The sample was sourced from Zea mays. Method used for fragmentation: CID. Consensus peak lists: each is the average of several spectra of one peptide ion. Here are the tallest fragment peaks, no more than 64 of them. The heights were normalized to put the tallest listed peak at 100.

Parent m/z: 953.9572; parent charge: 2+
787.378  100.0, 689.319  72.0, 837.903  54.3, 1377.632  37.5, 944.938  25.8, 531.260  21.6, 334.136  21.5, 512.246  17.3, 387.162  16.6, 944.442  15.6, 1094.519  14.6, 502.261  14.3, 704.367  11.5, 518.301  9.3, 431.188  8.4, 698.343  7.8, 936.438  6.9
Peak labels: 518.301 y(4), 704.367 y(6) +GE, 1094.519 y(10), 1377.632 y(13) +PAD, 689.319 y(13)++, 787.378 y(15)++ +PV, 837.903 y(16)++ +T, 334.136 b(3) +TMT, 431.188 b(4) +P, 698.343 b(7) +VPA, 512.246 b(5)-H2O, 944.938 parent-H2O++
Peptide call: TMTPVPADGTTMGEIVMR 0.99
Explained intensity: 84%